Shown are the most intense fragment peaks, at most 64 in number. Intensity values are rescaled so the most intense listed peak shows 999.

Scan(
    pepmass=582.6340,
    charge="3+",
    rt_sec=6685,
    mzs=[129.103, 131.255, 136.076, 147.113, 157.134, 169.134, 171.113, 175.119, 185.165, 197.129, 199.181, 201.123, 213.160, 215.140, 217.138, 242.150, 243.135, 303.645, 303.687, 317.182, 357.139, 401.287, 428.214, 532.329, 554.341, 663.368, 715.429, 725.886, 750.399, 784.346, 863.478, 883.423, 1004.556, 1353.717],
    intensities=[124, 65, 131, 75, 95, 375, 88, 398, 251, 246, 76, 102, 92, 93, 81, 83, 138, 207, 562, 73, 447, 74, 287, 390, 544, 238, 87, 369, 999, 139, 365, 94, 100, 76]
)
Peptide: IEGQPGSDVLSMMLLR
Match probability: 99%
Modified residues: none
Molecular formula: C74H128N20O24S2
Theoretical neutral mass: 1744.8852 Da
Intensity explained: 54%
Backbone bonds with an ion: 9 of 15
From protein: Ribonuclease R (vacB, Q8CWW9)
Species: Streptococcus mutans
Assignments: 175.119 [y1] | 185.165 [int. VL-CO] | 201.123 [int. LS] | 213.160 [int. VL] | 215.140 [a2] | 243.135 [b2] | 357.139 [int. PGSD] | 401.287 [y3] | 428.214 [b4] | 532.329 [y4] | 663.368 [y5] | 750.399 [y6] | 784.346 [b8] | 863.478 [y7] | 883.423 [b9]

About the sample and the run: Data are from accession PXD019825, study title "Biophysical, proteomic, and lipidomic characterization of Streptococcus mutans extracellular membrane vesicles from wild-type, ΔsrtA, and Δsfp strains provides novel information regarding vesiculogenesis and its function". Sample organism: Streptococcus mutans serotype C. Conditions of this sample: material: cytoplasmic membrane; medium: Terleckyj defined medium; genotype: wild type. The protease here was trypsin. The data come from Q Exactive HF.